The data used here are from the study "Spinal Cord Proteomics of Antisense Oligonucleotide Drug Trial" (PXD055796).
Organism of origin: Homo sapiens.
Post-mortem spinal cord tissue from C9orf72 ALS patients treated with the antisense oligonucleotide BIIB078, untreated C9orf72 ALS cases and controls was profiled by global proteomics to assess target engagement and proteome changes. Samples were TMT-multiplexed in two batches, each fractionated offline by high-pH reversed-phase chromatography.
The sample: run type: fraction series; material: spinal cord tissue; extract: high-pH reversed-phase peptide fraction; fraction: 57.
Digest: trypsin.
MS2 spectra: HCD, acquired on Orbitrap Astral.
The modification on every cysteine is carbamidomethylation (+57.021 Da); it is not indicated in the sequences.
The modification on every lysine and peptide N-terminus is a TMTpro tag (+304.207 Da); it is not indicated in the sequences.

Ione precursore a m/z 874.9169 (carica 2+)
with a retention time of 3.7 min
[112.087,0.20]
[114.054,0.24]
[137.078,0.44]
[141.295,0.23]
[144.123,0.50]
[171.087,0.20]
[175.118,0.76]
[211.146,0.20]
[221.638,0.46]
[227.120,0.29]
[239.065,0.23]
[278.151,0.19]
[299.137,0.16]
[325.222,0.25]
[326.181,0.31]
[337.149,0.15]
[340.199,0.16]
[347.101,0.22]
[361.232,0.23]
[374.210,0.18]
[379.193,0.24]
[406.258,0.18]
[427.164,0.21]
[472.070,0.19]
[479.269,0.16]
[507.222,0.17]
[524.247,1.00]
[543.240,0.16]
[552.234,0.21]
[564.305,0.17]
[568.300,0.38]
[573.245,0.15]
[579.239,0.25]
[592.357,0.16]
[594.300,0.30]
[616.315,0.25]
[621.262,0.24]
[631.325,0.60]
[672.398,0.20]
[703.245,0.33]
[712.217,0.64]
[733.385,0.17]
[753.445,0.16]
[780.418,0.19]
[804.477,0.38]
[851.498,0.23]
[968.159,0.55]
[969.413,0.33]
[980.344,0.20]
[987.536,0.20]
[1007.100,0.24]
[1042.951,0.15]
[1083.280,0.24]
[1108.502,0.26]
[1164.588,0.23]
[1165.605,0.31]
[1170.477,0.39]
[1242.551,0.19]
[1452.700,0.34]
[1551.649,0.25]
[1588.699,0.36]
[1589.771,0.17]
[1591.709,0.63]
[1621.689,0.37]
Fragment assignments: 175.118 (y1 +R), 524.247 (y4 +EGY), 969.413 (y8), 406.258 (b1 +T), 780.418 (b4 +TCL), 507.222 (y4-NH3), 621.262 (y5-H2O), 427.164 (y7-NH3(2+)), 112.087 (immonium R-NH3)
Candidates, best first:
1) TTCLVACDEGYR: good, 90%
Calculated mass: 1747.8194 Da | Mass error: -0.1 ppm | Cleavages seen: 4 of 11 | Measured neutral mass: 1747.819 Da | Order taken from the database: T2-L4, V5-D8, E9-Y11